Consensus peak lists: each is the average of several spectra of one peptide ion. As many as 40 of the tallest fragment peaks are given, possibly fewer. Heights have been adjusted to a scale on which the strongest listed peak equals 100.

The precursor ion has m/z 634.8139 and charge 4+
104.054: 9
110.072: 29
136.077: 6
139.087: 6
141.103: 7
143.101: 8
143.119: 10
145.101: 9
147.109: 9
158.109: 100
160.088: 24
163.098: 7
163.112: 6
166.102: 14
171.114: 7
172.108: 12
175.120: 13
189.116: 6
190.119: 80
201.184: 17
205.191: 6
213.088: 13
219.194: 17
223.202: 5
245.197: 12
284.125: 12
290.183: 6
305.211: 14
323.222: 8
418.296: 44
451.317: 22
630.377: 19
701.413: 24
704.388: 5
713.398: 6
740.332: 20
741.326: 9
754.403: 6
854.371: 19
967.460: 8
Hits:
* (+304.21)-LPDAVAVSMEDHINPNC(+57.02)HGR (90%)
Mods: an iTRAQ 8-plex tag on the N-terminus and carbamidomethylation on C17
Chemical formula: C99[13C]7H170N33[15N]O34S2
Calculated monoisotopic mass: 2535.2265 Da
Intensity explained: 34%
From protein: UDP-N-acetylmuramoyl-L-alanyl-D-glutamate--2,6-diaminopimelate ligase (murE, P22188)
Organism: Escherichia coli
Residues the ladder does not order: P2-D3, V5-H12, P15-G19
Peak identities: b1 = 418.296 | imm H = 110.072 | b4 = 701.413 | y6 = 740.332 | b3 = 630.377 | y7 = 854.371 | intact tag = 305.211 | y1 = 175.120 | PDA internal = 284.125 | imm M = 104.054 | y6 isotope = 741.326 | y8 = 967.460

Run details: Taxon: Escherichia coli. Fragmentation was done with HCD.